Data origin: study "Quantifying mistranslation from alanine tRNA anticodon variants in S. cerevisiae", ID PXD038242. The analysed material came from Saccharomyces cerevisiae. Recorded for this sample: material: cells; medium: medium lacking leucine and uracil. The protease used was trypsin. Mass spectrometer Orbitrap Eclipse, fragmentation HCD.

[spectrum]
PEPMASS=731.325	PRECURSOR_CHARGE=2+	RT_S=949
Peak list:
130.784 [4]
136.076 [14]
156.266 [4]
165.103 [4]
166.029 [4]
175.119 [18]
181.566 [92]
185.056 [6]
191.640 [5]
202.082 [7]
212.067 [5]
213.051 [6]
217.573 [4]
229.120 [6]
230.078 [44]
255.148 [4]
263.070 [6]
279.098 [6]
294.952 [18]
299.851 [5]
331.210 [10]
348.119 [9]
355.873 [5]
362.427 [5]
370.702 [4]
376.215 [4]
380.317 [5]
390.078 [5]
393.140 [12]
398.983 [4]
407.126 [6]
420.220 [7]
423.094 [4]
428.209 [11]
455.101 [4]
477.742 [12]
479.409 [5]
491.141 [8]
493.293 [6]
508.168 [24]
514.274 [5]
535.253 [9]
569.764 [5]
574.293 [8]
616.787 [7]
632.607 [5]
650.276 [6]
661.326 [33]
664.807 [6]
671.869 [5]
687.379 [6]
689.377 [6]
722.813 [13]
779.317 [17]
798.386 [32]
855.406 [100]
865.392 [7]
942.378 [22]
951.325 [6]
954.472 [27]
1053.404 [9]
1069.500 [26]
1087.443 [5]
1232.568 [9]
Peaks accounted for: y1 +R = 175.119 | y3 +GV = 331.210 | y5 +NE = 574.293 | y6 +S = 661.326 | y7 +H = 798.386 | y8 +G = 855.406 | y8++ = 428.209 | y9 +V = 954.472 | y9++ = 477.742 | y10 +D = 1069.500 | y10++ = 535.253 | y11 +Y = 1232.568 | y11++ = 616.787 | b2 +DN = 230.078 | b3 +Y = 393.140 | b4 +D = 508.168 | y12-H2O++ = 664.807 | b2-H2O = 212.067 | b2-NH3 = 213.051 | b4-NH3 = 491.141 | a2 = 202.082 | parent-NH3++ = 722.813 | internal YD = 279.098 | imm Y = 136.076
First choice: DNYDVGHSNEGVR (high, 99%)
Mods: none
Calculated monoisotopic mass: 1460.6280 Da
Explained intensity: 57%
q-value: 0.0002
From protein: Protein PAL1 (PAL1, Q05518)
Protein positions: 420-432
Species: Saccharomyces cerevisiae
Order not shown by the fragments: D1-N2, N9-E10, G11-V12